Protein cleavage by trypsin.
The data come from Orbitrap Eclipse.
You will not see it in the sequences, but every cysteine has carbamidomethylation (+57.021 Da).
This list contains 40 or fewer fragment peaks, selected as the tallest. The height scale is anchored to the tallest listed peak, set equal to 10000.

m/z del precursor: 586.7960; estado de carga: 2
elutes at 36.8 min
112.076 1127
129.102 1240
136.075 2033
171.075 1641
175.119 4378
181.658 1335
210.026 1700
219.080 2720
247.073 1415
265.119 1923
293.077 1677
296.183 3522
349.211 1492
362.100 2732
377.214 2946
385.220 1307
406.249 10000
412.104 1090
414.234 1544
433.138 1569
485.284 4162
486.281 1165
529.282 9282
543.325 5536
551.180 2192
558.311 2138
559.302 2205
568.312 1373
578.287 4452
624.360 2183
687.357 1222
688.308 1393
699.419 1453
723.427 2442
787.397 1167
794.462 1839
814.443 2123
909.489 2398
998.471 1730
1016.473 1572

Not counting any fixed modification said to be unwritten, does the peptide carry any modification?
Modifications to report: none.

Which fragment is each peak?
{"y1": 175.119, "y4": 485.284, "y7++": 406.249, "y9++": 529.282, "b2": 247.073, "b3": 362.100, "b4": 433.138, "b6": 688.308, "b9": 998.471, "y5-NH3": 624.360, "y6-NH3": 723.427, "y7-NH3": 794.462, "y8-NH3": 909.489, "a2": 219.080, "precursor-NH3++": 578.287}

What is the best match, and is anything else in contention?
DMDAVRPVNR - confident, 99%

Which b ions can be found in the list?
b2, b3, b4, b6 and b9.

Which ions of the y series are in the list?
y1, y4, y7 and y9.

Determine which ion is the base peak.
The identity of the m/z 406.249 peak is y7++: the last 7 residues (AVRPVNR), charge 2+.